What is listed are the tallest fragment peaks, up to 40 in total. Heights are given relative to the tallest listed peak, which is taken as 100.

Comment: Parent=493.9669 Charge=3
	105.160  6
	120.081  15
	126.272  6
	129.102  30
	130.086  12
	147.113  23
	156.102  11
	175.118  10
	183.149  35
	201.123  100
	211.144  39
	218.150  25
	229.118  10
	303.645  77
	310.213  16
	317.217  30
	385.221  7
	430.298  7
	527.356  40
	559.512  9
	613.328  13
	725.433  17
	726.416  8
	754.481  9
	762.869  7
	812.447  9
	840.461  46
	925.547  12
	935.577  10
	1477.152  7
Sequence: DIIRDLGGLPIVAK
Est. probability: 99%
Modified residues: none
Chemical formula: C67H118N18O19
Precursor error: -2.2 ppm
Matched intensity: 70%
Source protein: Armadillo repeat-containing X-linked protein 3 (ARMCX3, Q9UH62)
Position in protein: 157-170
Organism: Homo sapiens
Measured neutral mass: 1478.879 Da
Explained peaks:
  147.113 y(1)
  218.150 y(2)
  317.217 y(3)
  430.298 y(4)
  527.356 y(5)
  754.481 y(8)
  229.118 b(2)
  613.328 b(5)
  726.416 b(6)
  840.461 b(8)
  129.102 y(1)-H2O
  130.086 y(1)-NH3
  201.123 a(2)
  183.149 internal LP-CO
  211.144 internal LP
  310.213 internal PIV
  385.221 internal IRD

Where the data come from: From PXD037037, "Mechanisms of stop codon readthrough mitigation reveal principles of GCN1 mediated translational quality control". The study's record names Caenorhabditis elegans and Homo sapiens. The peptides result from digestion with trypsin. Mass spectrometer Q Exactive HF, fragmentation HCD.